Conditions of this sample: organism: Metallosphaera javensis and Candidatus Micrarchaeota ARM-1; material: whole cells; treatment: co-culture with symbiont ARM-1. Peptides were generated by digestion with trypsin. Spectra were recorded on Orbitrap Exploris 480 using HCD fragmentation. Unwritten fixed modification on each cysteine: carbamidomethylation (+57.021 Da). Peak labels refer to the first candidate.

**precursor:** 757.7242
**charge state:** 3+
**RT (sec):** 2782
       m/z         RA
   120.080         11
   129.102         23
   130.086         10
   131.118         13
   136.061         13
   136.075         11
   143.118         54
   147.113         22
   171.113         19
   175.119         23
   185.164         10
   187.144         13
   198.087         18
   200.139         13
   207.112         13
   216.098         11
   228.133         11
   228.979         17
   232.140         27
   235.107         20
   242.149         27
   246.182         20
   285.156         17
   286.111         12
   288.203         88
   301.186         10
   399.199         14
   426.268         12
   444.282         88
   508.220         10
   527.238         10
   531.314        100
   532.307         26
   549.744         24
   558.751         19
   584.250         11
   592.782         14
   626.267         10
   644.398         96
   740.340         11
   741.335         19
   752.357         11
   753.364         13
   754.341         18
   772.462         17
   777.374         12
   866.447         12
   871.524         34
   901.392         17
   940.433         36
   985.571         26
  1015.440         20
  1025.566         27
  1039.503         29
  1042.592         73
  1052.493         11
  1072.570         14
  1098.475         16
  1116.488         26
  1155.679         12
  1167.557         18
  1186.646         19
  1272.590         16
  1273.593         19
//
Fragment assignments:
147.113: y1 +K
246.182: y2 +V
444.282: y4 +PT
531.314: y5 +S
644.398: y6 +I
871.524: y8 +NL
985.571: y9 +N
1042.592: y10 +G
1155.679: y11 +L
171.113: b2 +GL
285.156: b3 +N
626.267: b6 +M[+15.9949]GH
901.392: b8 +QF
1015.440: b9 +N
508.220: b9++
1116.488: b10 +T
558.751: b10++
129.102: y1-H2O
130.086: y1-NH3
426.268: y4-H2O
1025.566: y10-NH3
1052.493: b10-CH4SO
1098.475: b10-H2O
549.744: b10-H2O++
143.118: a2
198.087: internal NT-H2O
200.139: internal LN-CO
216.098: internal NT
228.133: internal LN
399.199: internal LGNN
527.238: internal HQFN
120.080: immonium F
Likeliest peptide: GLNM[+15.9949]GHQFNTLGNNLISPTVK, very strong
Theoretical neutral mass: 2270.1478 Da
Intensity explained: 59%
Backbone bonds with an ion: 14 of 20
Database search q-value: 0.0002
Precursor neutral mass: 2270.151 Da
Stretches of unproven order: G1-L2, M4-H6, Q7-F8, N14-L15, P18-T19